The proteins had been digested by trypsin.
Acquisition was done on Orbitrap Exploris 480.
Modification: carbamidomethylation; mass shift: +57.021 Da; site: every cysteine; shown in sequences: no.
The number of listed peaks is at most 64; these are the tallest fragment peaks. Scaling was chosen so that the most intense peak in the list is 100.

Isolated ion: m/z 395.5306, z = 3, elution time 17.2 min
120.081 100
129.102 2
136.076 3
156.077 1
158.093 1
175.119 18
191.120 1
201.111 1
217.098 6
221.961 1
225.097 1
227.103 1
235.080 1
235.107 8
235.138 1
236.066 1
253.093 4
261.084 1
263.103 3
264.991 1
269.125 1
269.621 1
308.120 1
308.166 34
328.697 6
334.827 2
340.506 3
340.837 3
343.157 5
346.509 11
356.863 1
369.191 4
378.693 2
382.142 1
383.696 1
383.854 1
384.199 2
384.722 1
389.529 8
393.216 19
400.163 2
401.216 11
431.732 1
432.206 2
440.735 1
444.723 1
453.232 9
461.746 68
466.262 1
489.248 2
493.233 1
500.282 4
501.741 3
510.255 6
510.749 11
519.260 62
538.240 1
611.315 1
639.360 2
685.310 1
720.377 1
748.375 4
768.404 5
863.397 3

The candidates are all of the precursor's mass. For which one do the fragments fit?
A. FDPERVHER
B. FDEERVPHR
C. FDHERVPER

C.

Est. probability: 0.99
Matched peaks:
120.081: F immonium
158.093: y1-17
175.119: y1
201.111: y3(2+)
225.097: int DH-28
227.103: int PE
235.107: a2
253.093: int DH
263.103: b2
308.166: y7(3+)
328.697: y5(2+)
343.157: b5(2+)
346.509: y8(3+)
389.529: parent-18(3+)
393.216: y6(2+)
400.163: b3
401.216: y3
432.206: b7-18(2+)
453.232: y7-17(2+)
461.746: y7(2+)
500.282: y4
510.255: y8-18(2+)
510.749: y8-17(2+)
519.260: y8(2+)
538.240: int DHER
639.360: y5-17
685.310: b5
768.404: y6-17